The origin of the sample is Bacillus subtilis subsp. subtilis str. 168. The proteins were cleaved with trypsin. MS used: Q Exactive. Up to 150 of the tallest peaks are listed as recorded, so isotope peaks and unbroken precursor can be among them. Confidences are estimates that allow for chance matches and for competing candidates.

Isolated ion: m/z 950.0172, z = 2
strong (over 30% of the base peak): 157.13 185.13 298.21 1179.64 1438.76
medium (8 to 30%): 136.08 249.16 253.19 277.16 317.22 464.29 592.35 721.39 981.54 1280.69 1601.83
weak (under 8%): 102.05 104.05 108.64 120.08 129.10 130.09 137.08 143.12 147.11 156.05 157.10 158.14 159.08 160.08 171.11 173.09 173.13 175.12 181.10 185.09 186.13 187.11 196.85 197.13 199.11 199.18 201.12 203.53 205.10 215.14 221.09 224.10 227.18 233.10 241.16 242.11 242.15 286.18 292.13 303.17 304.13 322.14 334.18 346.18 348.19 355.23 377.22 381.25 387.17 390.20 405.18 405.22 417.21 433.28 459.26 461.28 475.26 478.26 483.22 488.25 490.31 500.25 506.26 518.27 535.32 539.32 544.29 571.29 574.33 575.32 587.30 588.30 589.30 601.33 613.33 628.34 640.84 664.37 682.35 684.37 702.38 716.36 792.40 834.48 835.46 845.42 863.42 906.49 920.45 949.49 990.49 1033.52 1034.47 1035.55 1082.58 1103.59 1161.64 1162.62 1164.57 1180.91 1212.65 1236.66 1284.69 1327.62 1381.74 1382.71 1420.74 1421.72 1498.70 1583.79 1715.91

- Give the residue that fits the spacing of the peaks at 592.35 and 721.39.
  Gap: 129.04 | Match: glutamate (E) | Residue mass: 129.04

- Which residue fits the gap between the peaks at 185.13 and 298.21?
  They sit 113.08 apart, and that matches leucine or isoleucine (L/I) (residue mass 113.08).

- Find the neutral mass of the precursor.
  Neutral mass: 1898.020 Da; formula: (m/z − 1.00728) × 2.

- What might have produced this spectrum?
  AILYGTTPTFLEQFGLK
Certainty: almost certain

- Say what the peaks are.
  102.05: imm. E, 120.08: imm. F, 129.10: y1-H2O+, 130.09: y1-NH3+, 136.08: imm. Y, 137.08: imm. Y isotope, 143.12: GL-CO internal, 147.11: y1+, 157.13: a2+, 158.14: a2+ isotope, 159.08: GT internal, 171.11: GL internal, 181.10: TP-H2O internal, 185.13: b2+, 186.13: b2+ isotope, 199.11: TP internal, 199.18: IL-CO internal, 205.10: FG internal, 221.09: YG internal, 227.18: IL internal, 249.16: LY-CO internal, 277.16: LY internal, 298.21: b3+, 304.13: YGT-H2O internal, 317.22: y3+, 322.14: YGT internal, 334.18: LYG internal, 346.18: PTF internal, 387.17: EQF-H2O internal, 390.20: FLE internal, 405.18: EQF internal, 433.28: a4+, 459.26: PTFL internal, 461.28: b4+, 464.29: y4+, 575.32: y5-NH3+, 588.30: PTFLE internal, 592.35: y5+, 601.33: b6-H2O+, 721.39: y6+, 834.48: y7+, 981.54: y8+, 1082.58: y9+, 1161.64: y10-H2O+, 1162.62: y10-NH3+, 1179.64: y10+, 1280.69: y11+, 1381.74: y12+, 1420.74: y13-H2O+, 1421.72: y13-NH3+, 1438.76: y13+, 1601.83: y14+

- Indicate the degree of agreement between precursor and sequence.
  Against the calculated m/z of 950.0168, the error is +0.5 ppm.